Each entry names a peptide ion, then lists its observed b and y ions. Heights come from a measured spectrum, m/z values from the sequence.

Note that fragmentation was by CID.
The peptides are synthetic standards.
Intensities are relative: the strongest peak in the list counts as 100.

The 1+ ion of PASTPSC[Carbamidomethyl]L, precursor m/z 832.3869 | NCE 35
{476.22, 100.0} [y4]
{577.27, 13.0} [y5]
{292.13, 11.0} [y2]
{701.29, 6.0} [b7]
{664.30, 5.0} [y6]
{379.16, 4.0} [y3]
{541.26, 3.0} [b6]
{357.18, 2.0} [b4]
{454.23, 1.0} [b5]
{735.33, 1.0} [y7]

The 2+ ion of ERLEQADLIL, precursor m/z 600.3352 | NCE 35
{534.79, 100.0} [b9^2]
{955.48, 30.0} [b8]
{478.25, 25.0} [b8^2]
{245.19, 6.0} [y2]
{842.40, 4.0} [b7]
{1068.57, 4.0} [b9]
{544.33, 3.0} [y5]
{421.70, 2.0} [b7^2]
{528.28, 2.0} [b4]
{535.81, 2.0} [y9^2]
{656.34, 2.0} [b5]
{727.37, 1.0} [b6]

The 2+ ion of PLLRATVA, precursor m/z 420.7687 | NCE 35
{376.24, 100.0} [b7^2]
{630.39, 69.0} [y6]
{326.71, 33.0} [b6^2]
{652.41, 29.0} [b6]
{211.14, 20.0} [b2]
{751.48, 19.0} [b7]
{517.31, 11.0} [y5]
{743.48, 10.0} [y7]
{189.12, 9.0} [y2]
{480.33, 6.0} [b4]
{324.23, 5.0} [b3]
{551.37, 5.0} [b5]
{276.19, 2.0} [b5^2]
{290.17, 2.0} [y3]
{315.70, 2.0} [y6^2]
{361.21, 2.0} [y4]

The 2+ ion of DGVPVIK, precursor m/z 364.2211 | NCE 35
{456.32, 100.0} [y4]
{272.12, 20.0} [b3]
{228.66, 17.0} [y4^2]
{555.39, 8.0} [y5]
{581.33, 8.0} [b6]
{147.11, 6.0} [y1]
{173.06, 3.0} [b2]
{612.41, 3.0} [y6]
{260.20, 2.0} [y2]
{278.20, 2.0} [y5^2]
{306.71, 2.0} [y6^2]
{468.25, 2.0} [b5]
{359.27, 1.0} [y3]

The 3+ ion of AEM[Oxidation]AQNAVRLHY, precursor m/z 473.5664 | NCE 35
{609.81, 100.0} [y10^2]
{536.29, 30.0} [y9^2]
{201.09, 8.0} [b2]
{436.74, 5.0} [y7^2]
{500.77, 5.0} [y8^2]
{619.31, 3.0} [b11^2]
{674.33, 3.0} [y11^2]
{182.08, 2.0} [y1]
{348.12, 2.0} [b3]
{379.72, 1.0} [y6^2]
{419.16, 1.0} [b4]
{432.22, 1.0} [y3]
{588.33, 1.0} [y4]

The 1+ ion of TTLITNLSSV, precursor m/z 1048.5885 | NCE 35
{757.45, 100.0} [b7]
{931.51, 81.2} [b9]
{844.48, 52.9} [b8]
{620.33, 32.9} [y6]
{644.36, 17.7} [b6]
{846.49, 16.5} [y8]
{733.41, 12.9} [y7]
{519.28, 8.2} [y5]
{429.27, 4.7} [b4]
{530.32, 4.7} [b5]